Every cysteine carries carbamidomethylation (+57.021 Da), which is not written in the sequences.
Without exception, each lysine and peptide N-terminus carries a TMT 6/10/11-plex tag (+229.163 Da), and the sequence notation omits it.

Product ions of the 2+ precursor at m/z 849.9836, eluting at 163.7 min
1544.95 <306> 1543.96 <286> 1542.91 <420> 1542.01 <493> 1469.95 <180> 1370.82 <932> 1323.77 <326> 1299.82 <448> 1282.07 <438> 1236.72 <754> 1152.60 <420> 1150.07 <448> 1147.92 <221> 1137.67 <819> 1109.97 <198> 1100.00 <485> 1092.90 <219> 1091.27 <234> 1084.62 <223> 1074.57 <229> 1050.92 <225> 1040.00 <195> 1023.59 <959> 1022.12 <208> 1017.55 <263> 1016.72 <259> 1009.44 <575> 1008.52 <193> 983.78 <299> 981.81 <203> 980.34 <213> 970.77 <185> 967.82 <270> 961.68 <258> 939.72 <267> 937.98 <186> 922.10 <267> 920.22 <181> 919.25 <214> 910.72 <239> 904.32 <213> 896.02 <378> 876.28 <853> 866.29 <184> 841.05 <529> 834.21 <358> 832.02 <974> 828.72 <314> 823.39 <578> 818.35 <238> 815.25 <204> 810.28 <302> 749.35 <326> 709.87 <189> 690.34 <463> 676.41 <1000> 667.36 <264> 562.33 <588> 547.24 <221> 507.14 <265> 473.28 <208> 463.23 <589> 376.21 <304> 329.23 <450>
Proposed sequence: VAFEFWQVSK, high, 99%
Modifications: only the fixed ones
Calculated mass: 1697.9547 Da
Precursor mass error: -1.2 ppm
Share of listed intensity explained: 46%
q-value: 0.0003
Source protein: Low density lipoprotein receptor adapter protein 1 (LDLRAP1, Q5SW96)
Position in protein: 167-176
Taxon: Homo sapiens
Order taken from the database: none
Peak annotations:
1544.95 <306> [unassigned] 1543.96 <286> [unassigned] 1542.91 <420> [unassigned] 1542.01 <493> [unassigned] 1469.95 <180> [unassigned] 1370.82 <932> [y9] 1323.77 <326> [b9] 1299.82 <448> [y8] 1282.07 <438> [unassigned] 1236.72 <754> [b8] 1152.60 <420> [y7] 1150.07 <448> [unassigned] 1147.92 <221> [unassigned] 1137.67 <819> [b7] 1109.97 <198> [unassigned] 1100.00 <485> [unassigned] 1092.90 <219> [unassigned] 1091.27 <234> [unassigned] 1084.62 <223> [unassigned] 1074.57 <229> [unassigned] 1050.92 <225> [unassigned] 1040.00 <195> [unassigned] 1023.59 <959> [y6] 1022.12 <208> [unassigned] 1017.55 <263> [unassigned] 1016.72 <259> [unassigned] 1009.44 <575> [b6] 1008.52 <193> [unassigned] 983.78 <299> [unassigned] 981.81 <203> [unassigned] 980.34 <213> [unassigned] 970.77 <185> [unassigned] 967.82 <270> [unassigned] 961.68 <258> [unassigned] 939.72 <267> [unassigned] 937.98 <186> [unassigned] 922.10 <267> [unassigned] 920.22 <181> [unassigned] 919.25 <214> [unassigned] 910.72 <239> [unassigned] 904.32 <213> [unassigned] 896.02 <378> [unassigned] 876.28 <853> [y5] 866.29 <184> [unassigned] 841.05 <529> [prec-18^2] 834.21 <358> [unassigned] 832.02 <974> [unassigned] 828.72 <314> [unassigned] 823.39 <578> [b5] 818.35 <238> [unassigned] 815.25 <204> [unassigned] 810.28 <302> [unassigned] 749.35 <326> [unassigned] 709.87 <189> [unassigned] 690.34 <463> [y4] 676.41 <1000> [b4] 667.36 <264> [unassigned] 562.33 <588> [y3] 547.24 <221> [b3] 507.14 <265> [unassigned] 473.28 <208> [unassigned] 463.23 <589> [y2] 376.21 <304> [y1] 329.23 <450> [b1]

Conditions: Sampled organism(s): Homo sapiens. Protein cleavage by trypsin. Peptides were fragmented with CID and the spectra were recorded on Orbitrap Fusion. MS2 resolution: low (0.5 m/z tolerance).